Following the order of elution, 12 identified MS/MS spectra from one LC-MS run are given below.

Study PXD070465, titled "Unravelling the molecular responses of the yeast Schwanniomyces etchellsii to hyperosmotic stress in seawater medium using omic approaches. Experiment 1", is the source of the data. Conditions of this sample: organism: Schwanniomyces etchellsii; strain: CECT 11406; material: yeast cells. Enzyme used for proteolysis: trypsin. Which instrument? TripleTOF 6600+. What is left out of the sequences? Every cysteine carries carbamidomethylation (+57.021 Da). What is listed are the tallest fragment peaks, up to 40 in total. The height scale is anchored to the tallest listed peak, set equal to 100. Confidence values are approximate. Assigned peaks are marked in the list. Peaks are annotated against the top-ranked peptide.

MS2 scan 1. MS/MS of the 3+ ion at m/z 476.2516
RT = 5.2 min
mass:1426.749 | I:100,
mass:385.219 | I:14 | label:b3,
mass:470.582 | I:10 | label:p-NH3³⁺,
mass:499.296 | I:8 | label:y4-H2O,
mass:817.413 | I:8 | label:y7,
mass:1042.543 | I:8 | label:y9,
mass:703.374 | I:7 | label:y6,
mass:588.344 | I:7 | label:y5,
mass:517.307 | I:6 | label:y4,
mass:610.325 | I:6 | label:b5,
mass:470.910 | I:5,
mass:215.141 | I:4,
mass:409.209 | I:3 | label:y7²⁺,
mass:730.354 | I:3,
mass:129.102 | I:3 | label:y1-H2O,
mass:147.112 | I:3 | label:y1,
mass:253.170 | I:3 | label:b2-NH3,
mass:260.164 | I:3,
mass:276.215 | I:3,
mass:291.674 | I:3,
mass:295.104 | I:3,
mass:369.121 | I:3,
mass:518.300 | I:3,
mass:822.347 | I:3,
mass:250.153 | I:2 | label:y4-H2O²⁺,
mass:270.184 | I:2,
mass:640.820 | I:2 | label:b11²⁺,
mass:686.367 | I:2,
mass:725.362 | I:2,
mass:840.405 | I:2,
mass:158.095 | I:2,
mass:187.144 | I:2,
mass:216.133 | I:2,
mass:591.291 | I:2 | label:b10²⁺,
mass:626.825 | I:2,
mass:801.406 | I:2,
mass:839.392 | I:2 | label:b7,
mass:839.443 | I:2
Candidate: LRDPQNDADRVK, high
Calculated mass: 1425.7324 Da | Intensity explained: 38% | Precursor neutral mass: 1425.733 Da

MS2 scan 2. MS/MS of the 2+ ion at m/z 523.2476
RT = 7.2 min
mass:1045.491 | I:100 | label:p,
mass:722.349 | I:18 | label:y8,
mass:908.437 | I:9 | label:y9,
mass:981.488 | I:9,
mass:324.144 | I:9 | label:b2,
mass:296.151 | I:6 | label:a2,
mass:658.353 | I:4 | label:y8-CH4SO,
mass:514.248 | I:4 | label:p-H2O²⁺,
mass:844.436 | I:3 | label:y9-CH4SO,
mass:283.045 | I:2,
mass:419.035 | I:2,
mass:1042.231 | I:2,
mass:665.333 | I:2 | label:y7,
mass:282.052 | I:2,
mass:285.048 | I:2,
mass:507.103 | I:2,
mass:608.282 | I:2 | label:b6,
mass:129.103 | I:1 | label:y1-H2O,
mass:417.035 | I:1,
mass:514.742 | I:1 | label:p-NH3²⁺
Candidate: HWGGGIM(ox)GSK, fairly high
Calculated mass: 1044.4811 Da | Intensity explained: 88% | Precursor neutral mass: 1044.481 Da

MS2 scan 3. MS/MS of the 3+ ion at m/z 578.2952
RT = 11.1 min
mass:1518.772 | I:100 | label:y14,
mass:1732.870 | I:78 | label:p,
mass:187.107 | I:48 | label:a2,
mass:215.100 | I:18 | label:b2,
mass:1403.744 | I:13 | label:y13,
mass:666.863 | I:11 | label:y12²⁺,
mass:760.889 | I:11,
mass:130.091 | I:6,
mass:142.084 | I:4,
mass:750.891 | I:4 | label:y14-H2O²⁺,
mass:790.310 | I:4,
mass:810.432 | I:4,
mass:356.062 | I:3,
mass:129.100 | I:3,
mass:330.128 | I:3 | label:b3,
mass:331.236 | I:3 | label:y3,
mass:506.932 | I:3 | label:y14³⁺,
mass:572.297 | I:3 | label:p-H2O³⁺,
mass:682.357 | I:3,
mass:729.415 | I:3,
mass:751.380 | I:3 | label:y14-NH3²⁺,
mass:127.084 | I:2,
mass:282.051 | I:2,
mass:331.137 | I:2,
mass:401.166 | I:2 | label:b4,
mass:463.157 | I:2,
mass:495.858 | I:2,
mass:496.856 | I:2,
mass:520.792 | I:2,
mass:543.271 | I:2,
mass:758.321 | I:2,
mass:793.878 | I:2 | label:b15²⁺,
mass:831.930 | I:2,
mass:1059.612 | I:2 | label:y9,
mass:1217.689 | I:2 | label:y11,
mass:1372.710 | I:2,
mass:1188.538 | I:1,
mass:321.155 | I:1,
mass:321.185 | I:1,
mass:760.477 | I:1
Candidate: DVDADSASKDRLEIAK, fairly high
Calculated mass: 1731.8639 Da | Intensity explained: 81% | Precursor neutral mass: 1731.864 Da

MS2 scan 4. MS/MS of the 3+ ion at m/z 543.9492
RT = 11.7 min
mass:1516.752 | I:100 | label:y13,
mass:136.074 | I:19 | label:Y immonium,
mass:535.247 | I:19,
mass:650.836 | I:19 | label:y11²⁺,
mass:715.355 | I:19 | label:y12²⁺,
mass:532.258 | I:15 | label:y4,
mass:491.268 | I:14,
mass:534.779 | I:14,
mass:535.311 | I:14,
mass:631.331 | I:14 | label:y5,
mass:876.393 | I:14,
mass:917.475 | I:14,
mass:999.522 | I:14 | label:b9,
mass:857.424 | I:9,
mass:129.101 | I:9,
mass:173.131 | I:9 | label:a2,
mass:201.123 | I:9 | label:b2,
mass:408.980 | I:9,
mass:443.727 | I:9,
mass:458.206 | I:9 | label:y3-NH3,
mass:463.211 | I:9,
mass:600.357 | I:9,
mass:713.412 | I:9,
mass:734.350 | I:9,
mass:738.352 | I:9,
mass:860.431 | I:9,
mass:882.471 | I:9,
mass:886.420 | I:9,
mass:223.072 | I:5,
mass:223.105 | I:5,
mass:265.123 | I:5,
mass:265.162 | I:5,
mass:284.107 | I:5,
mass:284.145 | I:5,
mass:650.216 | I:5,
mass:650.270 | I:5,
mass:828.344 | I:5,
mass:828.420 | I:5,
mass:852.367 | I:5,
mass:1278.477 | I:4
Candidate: ISEIGRDEVVGYHR, fairly high
Calculated mass: 1628.8271 Da | Intensity explained: 47% | Precursor neutral mass: 1628.826 Da

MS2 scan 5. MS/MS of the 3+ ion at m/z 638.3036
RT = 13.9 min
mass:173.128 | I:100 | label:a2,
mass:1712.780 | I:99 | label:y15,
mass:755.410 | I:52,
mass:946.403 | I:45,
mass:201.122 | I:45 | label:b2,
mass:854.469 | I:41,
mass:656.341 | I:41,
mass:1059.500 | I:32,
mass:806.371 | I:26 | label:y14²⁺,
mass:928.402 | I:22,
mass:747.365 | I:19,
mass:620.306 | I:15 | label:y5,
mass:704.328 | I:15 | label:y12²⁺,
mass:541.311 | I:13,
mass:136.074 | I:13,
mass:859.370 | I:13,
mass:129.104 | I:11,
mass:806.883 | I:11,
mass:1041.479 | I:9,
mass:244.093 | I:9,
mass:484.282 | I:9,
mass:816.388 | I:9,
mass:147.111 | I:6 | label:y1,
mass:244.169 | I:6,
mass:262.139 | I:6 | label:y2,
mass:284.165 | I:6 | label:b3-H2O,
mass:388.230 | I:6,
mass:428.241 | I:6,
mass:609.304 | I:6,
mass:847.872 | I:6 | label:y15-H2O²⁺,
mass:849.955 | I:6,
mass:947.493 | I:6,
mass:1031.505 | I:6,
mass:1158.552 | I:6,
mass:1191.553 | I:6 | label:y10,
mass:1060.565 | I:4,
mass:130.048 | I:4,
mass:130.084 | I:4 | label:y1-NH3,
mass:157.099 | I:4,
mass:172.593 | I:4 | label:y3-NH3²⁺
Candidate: TVTGFTDKGEEQMQVDK, fairly high
Calculated mass: 1911.8884 Da | Intensity explained: 45% | Precursor neutral mass: 1911.889 Da

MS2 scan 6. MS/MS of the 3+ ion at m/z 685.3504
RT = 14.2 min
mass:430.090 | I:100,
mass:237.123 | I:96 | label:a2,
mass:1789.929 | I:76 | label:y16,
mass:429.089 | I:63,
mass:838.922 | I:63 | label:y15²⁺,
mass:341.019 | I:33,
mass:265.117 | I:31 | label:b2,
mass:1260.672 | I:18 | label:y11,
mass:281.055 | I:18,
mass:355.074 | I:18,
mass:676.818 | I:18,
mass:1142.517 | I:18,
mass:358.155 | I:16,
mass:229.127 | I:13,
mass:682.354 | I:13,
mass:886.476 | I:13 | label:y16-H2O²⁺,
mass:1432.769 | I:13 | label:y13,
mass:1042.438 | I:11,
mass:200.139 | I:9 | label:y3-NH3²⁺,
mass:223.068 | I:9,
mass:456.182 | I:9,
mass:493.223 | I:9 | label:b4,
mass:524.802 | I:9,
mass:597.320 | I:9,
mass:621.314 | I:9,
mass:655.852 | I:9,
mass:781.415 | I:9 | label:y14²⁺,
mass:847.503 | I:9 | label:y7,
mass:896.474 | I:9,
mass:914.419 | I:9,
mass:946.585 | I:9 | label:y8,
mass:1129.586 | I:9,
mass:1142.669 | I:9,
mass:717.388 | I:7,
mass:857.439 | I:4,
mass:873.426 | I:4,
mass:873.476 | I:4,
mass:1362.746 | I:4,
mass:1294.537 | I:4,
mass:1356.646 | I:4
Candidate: TYLDEATGEQVSKSELKR, fairly high
Calculated mass: 2053.0328 Da | Intensity explained: 45% | Precursor neutral mass: 2053.029 Da

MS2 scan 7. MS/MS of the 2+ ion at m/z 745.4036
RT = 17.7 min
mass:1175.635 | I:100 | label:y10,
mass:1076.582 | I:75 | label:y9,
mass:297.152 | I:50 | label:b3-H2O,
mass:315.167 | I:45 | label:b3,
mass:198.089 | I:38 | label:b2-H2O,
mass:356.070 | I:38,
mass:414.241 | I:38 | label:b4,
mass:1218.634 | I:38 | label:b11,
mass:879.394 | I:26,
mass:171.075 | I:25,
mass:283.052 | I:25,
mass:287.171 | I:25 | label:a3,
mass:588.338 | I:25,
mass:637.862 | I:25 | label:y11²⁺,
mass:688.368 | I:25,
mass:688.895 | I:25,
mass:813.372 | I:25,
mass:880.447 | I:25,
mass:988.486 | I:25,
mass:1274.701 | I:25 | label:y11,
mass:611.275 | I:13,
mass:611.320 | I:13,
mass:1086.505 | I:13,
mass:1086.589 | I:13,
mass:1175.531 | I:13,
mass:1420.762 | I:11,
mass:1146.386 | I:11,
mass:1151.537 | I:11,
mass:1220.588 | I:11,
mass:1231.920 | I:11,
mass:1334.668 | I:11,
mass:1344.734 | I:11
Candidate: NTVVYDDAVKLPR, fairly high
Calculated mass: 1488.7936 Da | Intensity explained: 53% | Precursor neutral mass: 1488.793 Da

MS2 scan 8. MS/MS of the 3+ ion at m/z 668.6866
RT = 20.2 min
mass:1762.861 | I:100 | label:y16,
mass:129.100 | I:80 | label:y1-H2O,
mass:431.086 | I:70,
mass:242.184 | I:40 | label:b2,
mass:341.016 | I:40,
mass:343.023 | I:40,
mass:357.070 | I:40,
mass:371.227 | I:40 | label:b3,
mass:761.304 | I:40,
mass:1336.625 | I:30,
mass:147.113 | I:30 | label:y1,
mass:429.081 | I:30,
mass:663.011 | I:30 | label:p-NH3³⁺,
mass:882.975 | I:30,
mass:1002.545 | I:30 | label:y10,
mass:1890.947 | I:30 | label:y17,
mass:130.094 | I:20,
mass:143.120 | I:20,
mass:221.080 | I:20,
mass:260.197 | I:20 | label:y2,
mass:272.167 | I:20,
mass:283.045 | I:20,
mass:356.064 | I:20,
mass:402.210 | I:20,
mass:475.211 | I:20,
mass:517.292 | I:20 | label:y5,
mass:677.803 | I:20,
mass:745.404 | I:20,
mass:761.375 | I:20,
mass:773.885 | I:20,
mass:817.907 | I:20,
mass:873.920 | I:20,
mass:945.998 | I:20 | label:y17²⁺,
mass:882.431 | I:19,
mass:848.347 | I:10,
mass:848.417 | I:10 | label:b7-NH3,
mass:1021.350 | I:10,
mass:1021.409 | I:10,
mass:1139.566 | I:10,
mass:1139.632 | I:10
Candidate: IKEISYMHSEGVLAGELK, fairly high
Calculated mass: 2003.0398 Da | Intensity explained: 40% | Precursor neutral mass: 2003.038 Da

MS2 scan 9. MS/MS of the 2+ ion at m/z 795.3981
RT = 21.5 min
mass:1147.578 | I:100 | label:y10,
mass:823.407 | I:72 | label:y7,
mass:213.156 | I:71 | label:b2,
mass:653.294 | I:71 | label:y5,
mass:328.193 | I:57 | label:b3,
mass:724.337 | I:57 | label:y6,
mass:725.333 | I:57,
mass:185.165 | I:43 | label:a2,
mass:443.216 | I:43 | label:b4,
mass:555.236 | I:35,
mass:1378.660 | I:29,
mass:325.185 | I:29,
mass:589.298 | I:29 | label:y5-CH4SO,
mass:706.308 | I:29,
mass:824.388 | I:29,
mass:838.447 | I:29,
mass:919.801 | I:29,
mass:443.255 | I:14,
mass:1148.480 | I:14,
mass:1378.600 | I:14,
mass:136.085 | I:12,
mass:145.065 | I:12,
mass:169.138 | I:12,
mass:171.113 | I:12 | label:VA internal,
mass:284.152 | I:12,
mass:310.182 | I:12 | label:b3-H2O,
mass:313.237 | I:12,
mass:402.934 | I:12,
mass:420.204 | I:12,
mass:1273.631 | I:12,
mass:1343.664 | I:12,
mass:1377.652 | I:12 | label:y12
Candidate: LVDDPQVVAPFM(ox)DK, fairly high
Calculated mass: 1588.7807 Da | Intensity explained: 58% | Precursor neutral mass: 1588.782 Da

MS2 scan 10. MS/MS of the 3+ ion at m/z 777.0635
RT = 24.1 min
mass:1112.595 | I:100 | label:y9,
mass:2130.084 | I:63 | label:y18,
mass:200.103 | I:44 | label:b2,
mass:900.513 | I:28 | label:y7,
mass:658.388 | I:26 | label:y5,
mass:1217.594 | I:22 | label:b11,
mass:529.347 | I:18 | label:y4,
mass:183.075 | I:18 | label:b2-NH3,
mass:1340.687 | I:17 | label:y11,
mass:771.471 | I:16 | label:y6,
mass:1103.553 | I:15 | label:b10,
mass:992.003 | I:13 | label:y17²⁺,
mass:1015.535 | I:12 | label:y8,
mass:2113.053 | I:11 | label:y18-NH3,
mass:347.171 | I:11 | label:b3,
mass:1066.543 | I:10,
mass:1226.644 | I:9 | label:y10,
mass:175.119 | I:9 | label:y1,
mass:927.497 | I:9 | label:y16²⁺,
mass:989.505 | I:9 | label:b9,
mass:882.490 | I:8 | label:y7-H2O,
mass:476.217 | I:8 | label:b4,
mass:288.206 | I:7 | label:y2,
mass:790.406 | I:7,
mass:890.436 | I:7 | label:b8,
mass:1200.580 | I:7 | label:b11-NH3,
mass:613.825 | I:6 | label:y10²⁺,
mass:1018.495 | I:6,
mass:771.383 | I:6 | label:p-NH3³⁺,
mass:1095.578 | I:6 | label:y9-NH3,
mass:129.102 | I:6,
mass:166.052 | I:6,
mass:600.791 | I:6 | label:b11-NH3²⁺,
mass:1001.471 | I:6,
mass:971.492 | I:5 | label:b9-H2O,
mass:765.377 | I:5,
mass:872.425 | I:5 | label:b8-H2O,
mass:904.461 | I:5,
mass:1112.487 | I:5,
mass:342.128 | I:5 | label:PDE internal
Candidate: AQFEANKTVNNPDELEQIIR, high
Calculated mass: 2328.1710 Da | Intensity explained: 91% | Precursor neutral mass: 2328.169 Da

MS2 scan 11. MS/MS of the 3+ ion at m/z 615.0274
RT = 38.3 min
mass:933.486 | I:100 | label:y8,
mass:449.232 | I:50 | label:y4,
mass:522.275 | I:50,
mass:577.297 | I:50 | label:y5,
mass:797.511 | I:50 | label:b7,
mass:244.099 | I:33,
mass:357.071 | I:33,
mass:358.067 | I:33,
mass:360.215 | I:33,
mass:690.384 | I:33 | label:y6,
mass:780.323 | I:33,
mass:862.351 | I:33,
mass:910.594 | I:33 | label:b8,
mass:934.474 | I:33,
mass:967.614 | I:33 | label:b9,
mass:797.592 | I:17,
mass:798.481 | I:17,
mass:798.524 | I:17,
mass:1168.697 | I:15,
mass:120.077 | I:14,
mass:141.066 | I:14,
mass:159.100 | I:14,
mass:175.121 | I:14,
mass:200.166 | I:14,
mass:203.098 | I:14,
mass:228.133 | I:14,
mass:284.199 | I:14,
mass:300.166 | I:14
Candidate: LKELSIILGWLQTNSK, fairly high
Calculated mass: 1842.0615 Da | Intensity explained: 42% | Precursor neutral mass: 1842.060 Da

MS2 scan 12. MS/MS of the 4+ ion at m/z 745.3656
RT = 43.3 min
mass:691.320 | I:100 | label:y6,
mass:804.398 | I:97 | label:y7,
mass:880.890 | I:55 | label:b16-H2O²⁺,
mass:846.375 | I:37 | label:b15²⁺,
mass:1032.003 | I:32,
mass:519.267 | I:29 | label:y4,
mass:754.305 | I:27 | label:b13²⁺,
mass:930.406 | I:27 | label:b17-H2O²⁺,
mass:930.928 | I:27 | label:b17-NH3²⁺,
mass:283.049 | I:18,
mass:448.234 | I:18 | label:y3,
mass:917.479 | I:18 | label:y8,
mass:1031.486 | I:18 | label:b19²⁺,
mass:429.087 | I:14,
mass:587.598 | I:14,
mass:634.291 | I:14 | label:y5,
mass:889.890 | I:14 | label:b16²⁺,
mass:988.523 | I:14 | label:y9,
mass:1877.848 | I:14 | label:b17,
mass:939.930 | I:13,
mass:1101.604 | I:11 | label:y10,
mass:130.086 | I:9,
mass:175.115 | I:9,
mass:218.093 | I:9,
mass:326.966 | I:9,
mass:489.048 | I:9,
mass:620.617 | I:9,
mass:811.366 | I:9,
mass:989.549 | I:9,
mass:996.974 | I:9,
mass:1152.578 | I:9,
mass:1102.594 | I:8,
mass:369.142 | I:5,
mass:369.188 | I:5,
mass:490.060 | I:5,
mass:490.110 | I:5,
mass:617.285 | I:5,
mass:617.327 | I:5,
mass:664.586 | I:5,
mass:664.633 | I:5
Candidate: FRESGDDSHNSQFLASVLALIGDASWR, fairly high
Calculated mass: 2977.4318 Da | Intensity explained: 70% | Precursor neutral mass: 2977.433 Da